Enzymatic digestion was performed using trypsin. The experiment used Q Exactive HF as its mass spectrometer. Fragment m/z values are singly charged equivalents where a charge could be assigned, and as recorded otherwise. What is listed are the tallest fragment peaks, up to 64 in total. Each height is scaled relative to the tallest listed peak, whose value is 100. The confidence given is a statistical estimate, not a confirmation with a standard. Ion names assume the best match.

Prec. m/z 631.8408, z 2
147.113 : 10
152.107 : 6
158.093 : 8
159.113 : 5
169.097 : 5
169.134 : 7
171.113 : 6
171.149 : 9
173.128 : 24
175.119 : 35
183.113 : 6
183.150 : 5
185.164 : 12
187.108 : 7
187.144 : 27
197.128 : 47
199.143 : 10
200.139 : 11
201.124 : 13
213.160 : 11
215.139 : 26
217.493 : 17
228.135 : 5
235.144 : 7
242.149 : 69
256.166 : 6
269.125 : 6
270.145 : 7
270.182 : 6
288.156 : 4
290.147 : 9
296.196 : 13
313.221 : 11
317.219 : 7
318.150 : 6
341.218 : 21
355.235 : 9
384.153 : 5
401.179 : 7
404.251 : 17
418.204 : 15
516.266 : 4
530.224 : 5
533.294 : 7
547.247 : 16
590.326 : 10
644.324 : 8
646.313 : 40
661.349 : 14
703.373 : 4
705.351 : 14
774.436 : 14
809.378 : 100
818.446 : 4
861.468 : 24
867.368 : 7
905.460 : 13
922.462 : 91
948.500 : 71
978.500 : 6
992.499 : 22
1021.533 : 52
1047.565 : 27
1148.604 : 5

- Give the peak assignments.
  175.119 [y1 +R], 418.204 [y3 +NE], 547.247 [y4 +E], 646.313 [y5 +V], 809.378 [y6 +Y], 922.462 [y7 +L], 1021.533 [y8 +V], 242.149 [b3 +AAV], 341.218 [b4 +V], 158.093 [y1-NH3], 401.179 [y3-NH3], 530.224 [y4-NH3], 313.221 [a4], 171.113 [AV internal], 171.149 [VV-CO internal], 185.164 [VL-CO internal], 199.143 [VV internal], 213.160 [VL internal], 270.182 [AVV internal]

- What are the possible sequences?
  - AAVVLYVENER | near certain, 99%

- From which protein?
  Glucose-6-phosphate 1-dehydrogenase (G6PD, P11413), residues 338 to 348.

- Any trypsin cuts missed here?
  No missed sites.

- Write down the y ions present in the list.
  y1, y3, y4, y5, y6, y7 and y8.